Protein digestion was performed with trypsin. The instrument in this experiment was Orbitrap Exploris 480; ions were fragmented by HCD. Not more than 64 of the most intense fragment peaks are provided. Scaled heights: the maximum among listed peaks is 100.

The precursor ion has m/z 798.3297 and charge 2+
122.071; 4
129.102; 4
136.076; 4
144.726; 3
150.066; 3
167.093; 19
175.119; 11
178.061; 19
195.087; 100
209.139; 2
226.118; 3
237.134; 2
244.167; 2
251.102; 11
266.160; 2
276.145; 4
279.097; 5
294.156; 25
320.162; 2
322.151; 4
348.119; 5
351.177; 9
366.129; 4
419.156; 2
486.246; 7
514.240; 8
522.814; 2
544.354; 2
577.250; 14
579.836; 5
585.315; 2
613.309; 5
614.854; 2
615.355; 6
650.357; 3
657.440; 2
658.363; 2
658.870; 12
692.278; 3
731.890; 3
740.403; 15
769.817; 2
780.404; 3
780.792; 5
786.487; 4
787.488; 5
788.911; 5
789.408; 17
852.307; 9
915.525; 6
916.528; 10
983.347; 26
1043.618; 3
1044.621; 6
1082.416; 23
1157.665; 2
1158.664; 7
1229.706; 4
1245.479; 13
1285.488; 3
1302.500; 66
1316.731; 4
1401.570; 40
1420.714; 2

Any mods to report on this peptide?
Yes, namely carbamidomethylation on C8 and carbamidomethylation on C11.

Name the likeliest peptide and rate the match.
{"GHVGYVMC[Carbamidomethyl]DNC[Carbamidomethyl]GAR": "99%"}

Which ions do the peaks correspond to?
{"Imm-Y": 136.076, "a2": 167.093, "y1": 175.119, "b2": 195.087, "HV-CO internal": 209.139, "HV internal": 237.134, "a3": 266.160, "b3-H2O": 276.145, "b3": 294.156, "VGY internal": 320.162, "b4": 351.177, "a5": 486.246, "b5": 514.240, "y5": 577.250, "a6": 585.315, "b6": 613.309, "y6": 692.278, "y13(2+)": 769.817, "y7": 852.307, "y8": 983.347, "y9": 1082.416, "y10": 1245.479, "y11": 1302.500, "y12": 1401.570}

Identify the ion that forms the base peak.
m/z 195.087 = b2; the first 2 residues (GH), charge 1+.

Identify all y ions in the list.
y1, y5, y6, y7, y8, y9, y10, y11, y12 and y13.